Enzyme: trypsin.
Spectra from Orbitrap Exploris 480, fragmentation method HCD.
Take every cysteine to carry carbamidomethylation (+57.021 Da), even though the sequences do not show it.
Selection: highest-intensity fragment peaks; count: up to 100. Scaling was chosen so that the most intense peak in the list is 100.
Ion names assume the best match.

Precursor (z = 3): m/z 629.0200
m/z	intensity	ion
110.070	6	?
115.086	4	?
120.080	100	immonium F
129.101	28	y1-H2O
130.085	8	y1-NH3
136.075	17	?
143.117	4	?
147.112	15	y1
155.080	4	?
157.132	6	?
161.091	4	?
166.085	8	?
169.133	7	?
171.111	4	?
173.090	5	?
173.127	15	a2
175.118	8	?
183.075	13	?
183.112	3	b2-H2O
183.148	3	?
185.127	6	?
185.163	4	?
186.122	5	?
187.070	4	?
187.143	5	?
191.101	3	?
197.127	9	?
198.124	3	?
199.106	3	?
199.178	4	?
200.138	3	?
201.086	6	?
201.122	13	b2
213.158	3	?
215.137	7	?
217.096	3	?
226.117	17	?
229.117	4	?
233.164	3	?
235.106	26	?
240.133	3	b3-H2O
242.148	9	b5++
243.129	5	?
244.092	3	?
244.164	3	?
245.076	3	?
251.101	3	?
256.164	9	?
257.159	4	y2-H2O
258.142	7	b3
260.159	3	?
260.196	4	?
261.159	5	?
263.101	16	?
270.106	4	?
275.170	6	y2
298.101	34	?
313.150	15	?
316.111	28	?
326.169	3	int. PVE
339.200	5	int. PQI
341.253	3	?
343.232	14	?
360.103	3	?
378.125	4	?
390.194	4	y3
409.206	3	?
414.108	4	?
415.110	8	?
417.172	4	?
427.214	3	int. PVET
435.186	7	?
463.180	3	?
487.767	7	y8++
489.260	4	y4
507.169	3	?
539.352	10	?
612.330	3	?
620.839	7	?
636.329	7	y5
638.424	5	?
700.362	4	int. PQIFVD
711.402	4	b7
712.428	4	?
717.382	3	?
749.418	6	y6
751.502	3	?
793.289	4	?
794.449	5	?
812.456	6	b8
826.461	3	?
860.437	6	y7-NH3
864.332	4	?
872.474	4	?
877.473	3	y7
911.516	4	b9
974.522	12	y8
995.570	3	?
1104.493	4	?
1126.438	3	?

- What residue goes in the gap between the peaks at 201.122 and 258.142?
  A residue mass of 57.021, that of glycine (G), matches the observed gap of 57.020.

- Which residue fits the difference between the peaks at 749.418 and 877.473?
  Delta = 128.055; match: glutamine (Q) (residue mass 128.059).

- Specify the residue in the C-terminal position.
  The residue is lysine (K).

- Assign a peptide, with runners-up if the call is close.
    TVGKPVETVPQIFVDQK	99%
Probable second peptide in the scan: FDDEIVPVPVK/2 at m/z 629.34, with 263.101 (b2), 343.232 (y3), 378.125 (b3), 507.169 (b4), 539.352 (y5), 638.424 (y6), 751.502 (y7), 995.570 (y9)